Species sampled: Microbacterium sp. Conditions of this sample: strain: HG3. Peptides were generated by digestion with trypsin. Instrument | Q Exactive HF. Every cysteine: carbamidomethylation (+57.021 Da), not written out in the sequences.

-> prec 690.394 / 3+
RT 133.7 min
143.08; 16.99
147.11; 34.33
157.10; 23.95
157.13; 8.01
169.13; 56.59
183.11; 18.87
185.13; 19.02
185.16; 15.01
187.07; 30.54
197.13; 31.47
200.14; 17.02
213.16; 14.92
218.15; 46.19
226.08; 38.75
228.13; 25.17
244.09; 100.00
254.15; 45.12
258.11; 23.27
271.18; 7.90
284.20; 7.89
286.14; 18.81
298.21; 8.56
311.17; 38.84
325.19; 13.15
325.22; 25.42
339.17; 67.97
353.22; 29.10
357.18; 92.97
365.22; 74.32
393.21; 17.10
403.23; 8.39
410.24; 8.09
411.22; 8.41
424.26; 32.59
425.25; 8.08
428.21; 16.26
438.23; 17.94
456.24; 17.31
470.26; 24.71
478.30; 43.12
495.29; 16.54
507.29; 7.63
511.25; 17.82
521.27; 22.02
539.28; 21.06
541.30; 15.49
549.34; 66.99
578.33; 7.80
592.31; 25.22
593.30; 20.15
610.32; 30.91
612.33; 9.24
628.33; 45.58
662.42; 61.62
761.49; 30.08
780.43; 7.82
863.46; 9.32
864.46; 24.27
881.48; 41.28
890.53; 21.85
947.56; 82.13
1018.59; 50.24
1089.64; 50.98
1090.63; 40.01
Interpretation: ENLVTAPVGVAAGEVIALFAK
Confidence in the match: 99%
Alternative assignments: none
Modified residues: none | Elemental formula: C95H157N23O28 | Matched intensity: 83% | From protein: IMP dehydrogenase (guaB, A0ACD4B9H0) | Protein positions: 162-182 | Neutral mass: 2068.160 Da | Residues the ladder does not order: E1-N2, T5-A6, P7-G9
Fragment annotation: 147.11: y1, 218.15: y2, 365.22: y3, 183.11: y3 2+, 478.30: y4, 549.34: y5, 662.42: y6, 761.49: y7, 890.53: y8, 947.56: y9, 1018.59: y10, 1089.64: y11, 244.09: b2, 357.18: b3, 456.24: b4, 628.33: b6, 881.48: b9, 200.14: y2-H2O, 226.08: b2-H2O, 339.17: b3-H2O, 438.23: b4-H2O, 539.28: b5-H2O, 610.32: b6-H2O, 863.46: b9-H2O, 864.46: b9-NH3, 143.08: int(AA), 157.10: int(VG), 157.13: int(IA-CO), 169.13: int(PV-CO), 185.13: int(IA), 185.16: int(LV-CO), 187.07: int(GE), 197.13: int(PV), 213.16: int(LV), 228.13: int(NL), 254.15: int(PVG), 258.11: int(AGE), 284.20: int(VIA), 286.14: int(GEV), 298.21: int(IAL), 325.19: int(APVG), 353.22: int(PVGV), 403.23: int(ALFA), 424.26: int(PVGVA), 495.29: int(PVGVAA)